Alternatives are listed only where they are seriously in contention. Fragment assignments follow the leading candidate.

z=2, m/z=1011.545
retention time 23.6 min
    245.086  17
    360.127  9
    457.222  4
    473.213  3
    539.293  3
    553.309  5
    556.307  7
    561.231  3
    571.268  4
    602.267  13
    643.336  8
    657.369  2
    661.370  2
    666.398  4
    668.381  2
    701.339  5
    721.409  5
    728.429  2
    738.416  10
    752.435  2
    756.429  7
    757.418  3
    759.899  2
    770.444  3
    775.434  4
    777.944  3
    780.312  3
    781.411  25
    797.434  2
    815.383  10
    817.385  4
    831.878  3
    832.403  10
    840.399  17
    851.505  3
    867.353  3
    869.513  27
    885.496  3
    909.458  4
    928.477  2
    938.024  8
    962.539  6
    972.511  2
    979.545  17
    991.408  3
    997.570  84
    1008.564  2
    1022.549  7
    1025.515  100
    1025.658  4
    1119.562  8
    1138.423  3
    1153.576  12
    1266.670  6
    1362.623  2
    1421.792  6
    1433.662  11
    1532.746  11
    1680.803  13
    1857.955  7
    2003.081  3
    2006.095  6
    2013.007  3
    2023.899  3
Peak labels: y5 at 602.27; y6 +V at 701.34; y7 +N at 815.38; y8 +L at 928.48; y9 +P at 1025.52; y10 +Q at 1153.58; y11 +L at 1266.67; b5 at 556.31; b6 +S at 643.34; b7 +L at 756.43; b8 +L at 869.51; b9 +Q at 997.57; b5-NH3 at 539.29; b7-H2O at 738.42; b8-H2O at 851.51; b9-H2O at 979.55; a7 at 728.43
Top hit: VTINQSLLQPLNVEIDPE (confidence 0.99)
Molecular formula: C89H148N22O31
Protein match: Keratin, type II cytoskeletal 1 (KRT1, P04264)

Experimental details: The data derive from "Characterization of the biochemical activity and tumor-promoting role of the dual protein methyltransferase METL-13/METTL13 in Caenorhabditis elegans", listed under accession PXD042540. Sample origin: Caenorhabditis elegans. Digested with Glu-C.